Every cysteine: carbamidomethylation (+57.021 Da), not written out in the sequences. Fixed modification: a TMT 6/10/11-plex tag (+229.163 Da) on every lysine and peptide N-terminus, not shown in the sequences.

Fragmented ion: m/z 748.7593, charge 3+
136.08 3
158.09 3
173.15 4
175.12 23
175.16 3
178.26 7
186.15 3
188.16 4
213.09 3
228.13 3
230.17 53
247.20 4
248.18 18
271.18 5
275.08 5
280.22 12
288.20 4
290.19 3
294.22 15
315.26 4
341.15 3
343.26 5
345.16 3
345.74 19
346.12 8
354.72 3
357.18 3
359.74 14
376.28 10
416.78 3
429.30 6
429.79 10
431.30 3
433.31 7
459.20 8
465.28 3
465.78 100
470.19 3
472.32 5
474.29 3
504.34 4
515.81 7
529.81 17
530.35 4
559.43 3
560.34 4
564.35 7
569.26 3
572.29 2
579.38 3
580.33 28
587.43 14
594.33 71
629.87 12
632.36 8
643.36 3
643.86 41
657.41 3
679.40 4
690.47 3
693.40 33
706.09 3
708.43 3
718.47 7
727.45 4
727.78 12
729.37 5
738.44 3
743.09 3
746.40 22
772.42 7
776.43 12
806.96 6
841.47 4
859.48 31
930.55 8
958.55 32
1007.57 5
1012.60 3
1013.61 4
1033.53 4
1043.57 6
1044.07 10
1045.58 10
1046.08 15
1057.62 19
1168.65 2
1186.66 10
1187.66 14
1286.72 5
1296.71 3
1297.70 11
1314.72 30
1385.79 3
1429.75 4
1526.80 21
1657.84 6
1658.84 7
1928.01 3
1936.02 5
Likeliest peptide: KMPDQEVVINCAIIR [secure, 99%]
Formula: C92[13C]8H172N24[15N]2O27S2
Precursor mass error: +1.1 ppm
Matched intensity: 68%
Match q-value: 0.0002
Order not fixed by the main ion series: A12-I13
Explained peaks:
b4++	465.78
b6++	594.33
cleaved tag	230.17
b7++	643.86
b8++	693.40
y8	958.55
y7	859.48
y11	1314.72
y1	175.12
y6	746.40
y13	1526.80
y9	1057.62
b5++	529.81
b1++	294.22
b1	587.43
b6	1187.66
b2++	359.74
y11-NH3	1297.70
y10	1186.66
int(NCA)	346.12
int(INCA)	459.20
b4	930.55
y5	632.36
y14 isotope	1658.84
b2	718.47
y14	1657.84
b10++	806.96
y6-NH3	729.37
y4	472.32
int(NC)	275.08
y2-NH3	271.18
b7	1286.72
y2	288.20
y12	1429.75
int(CAI)	345.16
int(PDQE)	470.19
int(PDQ)	341.15
int(PDQEV)	569.26
int(PD)	213.09
a2	690.47
int(IN)	228.13
prec-NH3+++	743.09
a1	559.43
y1-NH3	158.09
b8	1385.79
y11-H2O	1296.71
int(QEV)	357.18
y10-H2O	1168.65
Probably mixed in: IVHELNTTVPTASFAGK/3 at m/z 748.43, with y1 376.28, y3 504.34, b3 579.38, b4 708.43, y5 738.44, y8 1007.57

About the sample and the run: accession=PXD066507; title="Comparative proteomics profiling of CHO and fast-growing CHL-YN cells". The sample is from Cricetulus griseus. The proteins underwent trypsin digestion. MS instrument: Orbitrap Fusion Lumos | fragmentation: HCD.